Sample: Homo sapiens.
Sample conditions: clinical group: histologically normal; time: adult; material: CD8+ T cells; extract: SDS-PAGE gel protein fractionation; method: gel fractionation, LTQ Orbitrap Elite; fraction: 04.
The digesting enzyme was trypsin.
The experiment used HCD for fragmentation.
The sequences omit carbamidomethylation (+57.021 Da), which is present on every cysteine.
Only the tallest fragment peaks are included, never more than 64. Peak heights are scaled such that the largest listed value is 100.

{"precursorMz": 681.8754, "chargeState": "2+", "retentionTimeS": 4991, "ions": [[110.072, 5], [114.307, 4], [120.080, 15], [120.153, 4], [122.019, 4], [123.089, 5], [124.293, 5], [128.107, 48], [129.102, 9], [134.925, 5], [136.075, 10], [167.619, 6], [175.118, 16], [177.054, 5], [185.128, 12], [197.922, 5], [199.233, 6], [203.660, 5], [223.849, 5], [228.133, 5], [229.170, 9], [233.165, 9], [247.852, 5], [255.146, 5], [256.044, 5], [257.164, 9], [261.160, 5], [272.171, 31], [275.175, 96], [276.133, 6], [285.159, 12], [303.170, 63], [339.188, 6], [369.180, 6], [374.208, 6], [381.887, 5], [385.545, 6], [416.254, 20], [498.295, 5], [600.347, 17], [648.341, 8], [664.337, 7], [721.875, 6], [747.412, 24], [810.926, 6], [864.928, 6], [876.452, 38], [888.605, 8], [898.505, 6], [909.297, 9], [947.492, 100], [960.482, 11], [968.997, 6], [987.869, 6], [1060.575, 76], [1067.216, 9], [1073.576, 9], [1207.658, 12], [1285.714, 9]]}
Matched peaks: 175.118 is y_1, 272.171 is y_2, 600.347 is y_5, 747.412 is y_6, 374.208 is y_6++, 876.452 is y_7, 947.492 is y_8, 1060.575 is y_9, 1207.658 is y_10, 303.170 is b_2, 416.254 is b_3, 255.146 is y_2-NH3, 285.159 is b_2-H2O, 960.482 is b_8-H2O, 1073.576 is b_9-H2O, 128.107 is a_1, 275.175 is a_2, 185.128 is internal LA, 233.165 is internal FL-CO, 261.160 is internal FL, 276.133 is internal FQ, 120.080 is imm F
Peptide: (+42.01)-LFLAEFQSIPR
Confidence in the match: 99%
Modified residues: acetylation on the N-terminus
Elemental formula: C65H99N15O17
Calculated monoisotopic mass: 1361.7343 Da
Error: +1.4 ppm
Cleavages seen: 8 of 10
Taxon: Homo sapiens
Precursor neutral mass: 1361.736 Da